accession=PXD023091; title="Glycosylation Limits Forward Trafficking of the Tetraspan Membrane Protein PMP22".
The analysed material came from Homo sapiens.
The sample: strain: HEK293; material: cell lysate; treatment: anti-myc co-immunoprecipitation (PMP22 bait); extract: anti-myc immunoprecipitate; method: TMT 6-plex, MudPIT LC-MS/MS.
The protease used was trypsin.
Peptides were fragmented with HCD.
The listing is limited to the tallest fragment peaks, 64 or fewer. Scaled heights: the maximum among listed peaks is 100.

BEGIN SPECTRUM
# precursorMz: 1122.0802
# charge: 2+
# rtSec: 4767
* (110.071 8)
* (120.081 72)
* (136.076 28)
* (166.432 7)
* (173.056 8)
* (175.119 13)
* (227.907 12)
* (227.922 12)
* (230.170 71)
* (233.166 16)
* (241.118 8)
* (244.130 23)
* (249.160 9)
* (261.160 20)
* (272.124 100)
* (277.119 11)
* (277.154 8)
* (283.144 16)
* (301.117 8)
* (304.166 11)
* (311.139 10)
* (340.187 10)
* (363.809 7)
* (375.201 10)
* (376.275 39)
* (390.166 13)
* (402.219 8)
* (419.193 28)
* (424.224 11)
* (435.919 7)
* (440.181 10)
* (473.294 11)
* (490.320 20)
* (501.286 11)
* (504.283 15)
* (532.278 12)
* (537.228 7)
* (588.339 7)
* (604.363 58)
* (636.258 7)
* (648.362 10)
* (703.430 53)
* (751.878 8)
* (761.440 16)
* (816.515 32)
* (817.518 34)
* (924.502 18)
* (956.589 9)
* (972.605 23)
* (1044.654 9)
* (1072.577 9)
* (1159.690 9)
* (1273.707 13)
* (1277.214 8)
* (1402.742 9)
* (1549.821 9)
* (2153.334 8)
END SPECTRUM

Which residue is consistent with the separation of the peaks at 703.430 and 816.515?
Gap of 113.085 observed, consistent with residue mass 113.084 for leucine or isoleucine (L/I).

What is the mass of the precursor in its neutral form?
The value is 2242.146 Da, the product of (m/z − 1.00728) and 2.

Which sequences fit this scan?
* DGVFLYFEDNAGVIVNNK[TMT6plex] (99%)

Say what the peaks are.
120.081,F immonium
136.076,Y immonium
173.056,b2
230.170,intact tag
233.166,internal FL-CO
244.130,a3
249.160,internal LY-CO
261.160,internal FL
272.124,b3
277.119,internal FE
277.154,internal LY
283.144,internal YF-CO
301.117,internal DNA
304.166,internal GVF
311.139,internal YF
376.275,y1
419.193,b4
424.224,internal FLY
440.181,internal YFE
473.294,y2-NH3
490.320,y2
504.283,a5
532.278,b5
604.363,y3
703.430,y4
816.515,y5
817.518,y5 M+1
972.605,y7

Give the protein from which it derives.
Large ribosomal subunit protein uL14 (RPL23, P62829), residues 92 to 109.

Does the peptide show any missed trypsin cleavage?
None were missed.

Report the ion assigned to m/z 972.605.
The ion y7 accounts for m/z 972.605: the last 7 residues (GVIVNNK), charge 1+.